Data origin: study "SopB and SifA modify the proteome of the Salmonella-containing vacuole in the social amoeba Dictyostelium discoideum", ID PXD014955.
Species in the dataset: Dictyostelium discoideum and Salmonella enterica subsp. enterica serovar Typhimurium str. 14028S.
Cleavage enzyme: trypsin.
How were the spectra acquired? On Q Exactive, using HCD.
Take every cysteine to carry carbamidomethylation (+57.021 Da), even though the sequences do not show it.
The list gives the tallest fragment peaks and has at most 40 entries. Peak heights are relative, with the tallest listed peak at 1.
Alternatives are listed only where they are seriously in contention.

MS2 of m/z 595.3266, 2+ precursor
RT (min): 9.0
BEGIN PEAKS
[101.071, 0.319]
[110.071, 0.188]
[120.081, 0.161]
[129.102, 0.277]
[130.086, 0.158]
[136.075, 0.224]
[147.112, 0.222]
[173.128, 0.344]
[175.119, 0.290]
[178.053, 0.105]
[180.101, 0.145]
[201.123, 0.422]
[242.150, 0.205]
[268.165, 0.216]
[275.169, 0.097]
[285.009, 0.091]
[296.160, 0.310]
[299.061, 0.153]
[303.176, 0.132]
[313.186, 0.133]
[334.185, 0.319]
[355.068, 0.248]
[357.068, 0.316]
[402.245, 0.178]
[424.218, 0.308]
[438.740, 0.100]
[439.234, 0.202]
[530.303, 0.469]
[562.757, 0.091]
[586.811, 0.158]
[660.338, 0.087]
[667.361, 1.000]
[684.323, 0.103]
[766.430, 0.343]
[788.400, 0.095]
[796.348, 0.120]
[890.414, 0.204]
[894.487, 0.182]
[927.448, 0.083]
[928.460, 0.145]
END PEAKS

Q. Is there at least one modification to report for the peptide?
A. Yes, record cyclisation to pyroglutamate on the N-terminus.

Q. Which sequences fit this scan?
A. [Gln->pyro-Glu]-QAIQVHQVQR [0.99]

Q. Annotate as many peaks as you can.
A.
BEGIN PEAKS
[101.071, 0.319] Imm-Q
[110.071, 0.188] Imm-H
[120.081, 0.161] ?
[129.102, 0.277] ?
[130.086, 0.158] ?
[136.075, 0.224] ?
[147.112, 0.222] ?
[173.128, 0.344] ?
[175.119, 0.290] y1
[178.053, 0.105] ?
[180.101, 0.145] ?
[201.123, 0.422] ?
[242.150, 0.205] int. IQ
[268.165, 0.216] a3
[275.169, 0.097] ?
[285.009, 0.091] ?
[296.160, 0.310] b3
[299.061, 0.153] ?
[303.176, 0.132] y2
[313.186, 0.133] int. AIQ
[334.185, 0.319] y5(2+)
[355.068, 0.248] ?
[357.068, 0.316] ?
[402.245, 0.178] y3
[424.218, 0.308] b4
[438.740, 0.100] ?
[439.234, 0.202] y7-NH3(2+)
[530.303, 0.469] y4
[562.757, 0.091] ?
[586.811, 0.158] parent-NH3(2+)
[660.338, 0.087] b6
[667.361, 1.000] y5
[684.323, 0.103] ?
[766.430, 0.343] y6
[788.400, 0.095] b7
[796.348, 0.120] ?
[890.414, 0.204] ?
[894.487, 0.182] y7
[927.448, 0.083] ?
[928.460, 0.145] ?
END PEAKS

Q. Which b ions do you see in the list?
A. b3, b4, b6 and b7.

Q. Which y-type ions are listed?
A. y1, y2, y3, y4, y5, y6 and y7.